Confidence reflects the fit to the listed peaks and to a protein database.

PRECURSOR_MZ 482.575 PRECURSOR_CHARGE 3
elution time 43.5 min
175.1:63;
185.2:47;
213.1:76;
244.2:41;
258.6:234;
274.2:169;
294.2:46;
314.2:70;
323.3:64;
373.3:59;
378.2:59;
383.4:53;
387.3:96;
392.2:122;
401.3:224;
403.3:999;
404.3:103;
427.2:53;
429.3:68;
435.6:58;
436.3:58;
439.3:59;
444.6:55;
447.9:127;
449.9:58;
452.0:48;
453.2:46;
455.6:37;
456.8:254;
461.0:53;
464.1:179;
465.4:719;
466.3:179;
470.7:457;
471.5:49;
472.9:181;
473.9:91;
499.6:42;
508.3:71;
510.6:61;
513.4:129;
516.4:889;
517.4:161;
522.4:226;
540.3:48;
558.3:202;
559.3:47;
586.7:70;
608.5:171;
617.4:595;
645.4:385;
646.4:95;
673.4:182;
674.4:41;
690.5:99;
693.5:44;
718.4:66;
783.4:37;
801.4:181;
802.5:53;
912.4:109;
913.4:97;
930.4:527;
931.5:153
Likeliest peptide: VLTDEDQEIEVR - 99%
Calculated mass: 1444.7046 Da; Backbone bonds with an ion: 10 of 11; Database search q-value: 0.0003; Protein: DNA-directed RNA polymerase subunit beta (rpoB, Q18CF1); Measured neutral mass: 1444.703 Da; Stretches of unproven order: V1-L2
Labelled peaks: y1 at 175.1, y2 at 274.2, y3 at 403.3, y4 at 516.4, y4^2 at 258.6, y5 at 645.4, y5^2 at 323.3, y6^2 at 387.3, y7^2 at 444.6, y10^2 at 617.4, b2 at 213.1, b3 at 314.2, b4 at 429.3, b5 at 558.3, b6 at 673.4, b7 at 801.4, b7^2 at 401.3, b8 at 930.4, b8^2 at 465.4, b9^2 at 522.4, y10-H2O^2 at 608.5, b5-H2O at 540.3, b7-H2O^2 at 392.2, b8-H2O at 912.4, b8-H2O^2 at 456.8, b9-H2O^2 at 513.4, a2 at 185.2, y3+i at 404.3, y4+i at 517.4, b5+i at 559.3, y5+i at 646.4, b6+i at 674.4, b7+i at 802.5, b8+i at 931.5

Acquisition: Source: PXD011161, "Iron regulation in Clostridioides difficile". The analysed material came from Clostridioides difficile 050-P50-2011. Conditions of this sample: material: cells (cytoplasmic proteome); genotype: wild type; treatment: high iron; dose: 15 µM iron; time: exponential growth phase; medium: Clostridium difficile minimal medium (CDMM). Digest: trypsin. The instrument in this experiment was LTQ Orbitrap Elite; ions were fragmented by CID. MS2 resolution: low (0.5 m/z tolerance).